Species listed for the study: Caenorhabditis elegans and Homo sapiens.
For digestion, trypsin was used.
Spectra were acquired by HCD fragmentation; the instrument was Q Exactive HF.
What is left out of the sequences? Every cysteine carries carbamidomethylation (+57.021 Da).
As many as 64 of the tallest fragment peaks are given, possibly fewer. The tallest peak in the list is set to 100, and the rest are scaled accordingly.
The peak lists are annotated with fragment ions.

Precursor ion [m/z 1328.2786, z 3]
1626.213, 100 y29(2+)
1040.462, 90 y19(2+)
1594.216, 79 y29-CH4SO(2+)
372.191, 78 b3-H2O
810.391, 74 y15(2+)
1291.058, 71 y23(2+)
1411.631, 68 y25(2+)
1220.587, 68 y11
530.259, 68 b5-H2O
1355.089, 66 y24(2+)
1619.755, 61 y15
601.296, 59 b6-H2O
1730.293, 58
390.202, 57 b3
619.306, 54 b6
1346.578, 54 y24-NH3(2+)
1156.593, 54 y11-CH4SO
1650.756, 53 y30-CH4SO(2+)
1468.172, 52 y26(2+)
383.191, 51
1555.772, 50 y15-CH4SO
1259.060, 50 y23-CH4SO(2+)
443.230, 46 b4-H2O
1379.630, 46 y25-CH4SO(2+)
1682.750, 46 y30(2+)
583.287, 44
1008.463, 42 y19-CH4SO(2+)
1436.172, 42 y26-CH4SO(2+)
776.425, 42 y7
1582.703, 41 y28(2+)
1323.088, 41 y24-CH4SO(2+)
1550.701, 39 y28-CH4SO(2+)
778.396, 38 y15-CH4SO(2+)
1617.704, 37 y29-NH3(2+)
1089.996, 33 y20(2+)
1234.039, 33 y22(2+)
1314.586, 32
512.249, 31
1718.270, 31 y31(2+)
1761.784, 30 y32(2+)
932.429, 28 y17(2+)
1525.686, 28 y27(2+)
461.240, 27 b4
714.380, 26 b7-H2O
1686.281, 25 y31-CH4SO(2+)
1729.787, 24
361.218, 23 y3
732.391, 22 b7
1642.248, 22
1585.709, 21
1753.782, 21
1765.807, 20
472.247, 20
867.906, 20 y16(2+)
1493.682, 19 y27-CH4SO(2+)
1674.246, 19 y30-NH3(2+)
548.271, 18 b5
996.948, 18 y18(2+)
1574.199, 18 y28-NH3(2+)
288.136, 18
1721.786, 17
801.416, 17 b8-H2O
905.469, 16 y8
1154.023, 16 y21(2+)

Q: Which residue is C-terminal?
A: Arginine [R].

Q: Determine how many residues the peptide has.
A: 36 residues long.

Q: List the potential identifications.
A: ELFASALSNDLLQNCQVSEEDGRGEPAM[Oxidation]ESSQIVSR
Posterior probability: 99%
Could also be: none in contention

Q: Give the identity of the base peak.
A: The peak at m/z 1626.213 comes from y29(2+), that is, the last 29 residues (SNDLLQNCQVSEEDGRGEPAMESSQIVSR), charge 2+.